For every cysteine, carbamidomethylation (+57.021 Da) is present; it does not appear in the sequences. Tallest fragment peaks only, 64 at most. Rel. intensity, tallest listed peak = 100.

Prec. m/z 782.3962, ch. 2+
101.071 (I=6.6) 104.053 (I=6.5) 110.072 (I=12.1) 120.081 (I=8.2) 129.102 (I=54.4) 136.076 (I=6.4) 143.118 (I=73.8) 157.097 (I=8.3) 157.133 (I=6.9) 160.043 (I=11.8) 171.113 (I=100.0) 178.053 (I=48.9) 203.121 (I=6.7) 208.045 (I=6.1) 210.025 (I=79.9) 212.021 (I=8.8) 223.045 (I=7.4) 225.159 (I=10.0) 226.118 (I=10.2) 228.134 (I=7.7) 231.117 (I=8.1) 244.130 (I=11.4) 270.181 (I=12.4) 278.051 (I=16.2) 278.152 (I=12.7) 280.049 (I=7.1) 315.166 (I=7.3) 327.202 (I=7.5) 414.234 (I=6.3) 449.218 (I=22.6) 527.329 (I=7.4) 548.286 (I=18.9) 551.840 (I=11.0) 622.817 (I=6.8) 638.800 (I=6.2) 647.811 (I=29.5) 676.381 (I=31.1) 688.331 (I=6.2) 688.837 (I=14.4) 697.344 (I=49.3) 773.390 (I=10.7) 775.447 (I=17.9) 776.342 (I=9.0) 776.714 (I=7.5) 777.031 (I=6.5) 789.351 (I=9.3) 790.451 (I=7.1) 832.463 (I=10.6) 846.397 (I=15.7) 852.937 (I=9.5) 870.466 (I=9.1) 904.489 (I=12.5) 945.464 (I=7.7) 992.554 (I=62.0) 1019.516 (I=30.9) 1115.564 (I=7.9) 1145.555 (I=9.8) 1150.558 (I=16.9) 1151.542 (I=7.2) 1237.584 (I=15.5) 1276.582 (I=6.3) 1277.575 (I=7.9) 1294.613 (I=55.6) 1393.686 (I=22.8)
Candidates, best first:
1) AVVGSMDEVKVGNKM [99%]
Mods: none | Monoisotopic mass: 1562.7796 Da | Precursor error: -1.2 ppm | Explained intensity: 59% | Backbone bonds with an ion: 11 of 14 | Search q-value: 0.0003 | Precursor neutral mass: 1562.778 Da | Peptide ends: one end was not made by the enzyme | Stretches of unproven order: A1-V2, G12-N13, K14-M15
Fragment ions:
y2+ 278.152
y4+ 449.218
y5+ 548.286
y6+ 676.381
y7+ 775.447
y8+ 904.489
y9+ 1019.516
y10+ 1150.558
y11+ 1237.584
y12+ 1294.613
y12++ 647.811
y13+ 1393.686
y13++ 697.344
b2+ 171.113
b3+ 270.181
b4+ 327.202
b5+ 414.234
b8+ 789.351
y12-NH3+ 1277.575
y12-H2O++ 638.800
y13-NH3++ 688.837
a2+ 143.118
parent-H2O++ 773.390
int(VG-CO) 129.102
int(VG) 157.097
int(VGS-H2O) 226.118
int(VGS) 244.130
immonium M 104.053

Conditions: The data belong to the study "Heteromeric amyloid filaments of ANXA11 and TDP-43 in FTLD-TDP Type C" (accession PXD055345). Taxonomy: Homo sapiens. Conditions of this sample: material: prefrontal cortex, sarkosyl-insoluble filament extract; clinical group: FTLD-TDP type C; extract: sarkosyl-insoluble, chymotrypsin digest; fraction: 3. Digestion: chymotrypsin. The spectra come from Q Exactive Plus, and fragmentation was by HCD.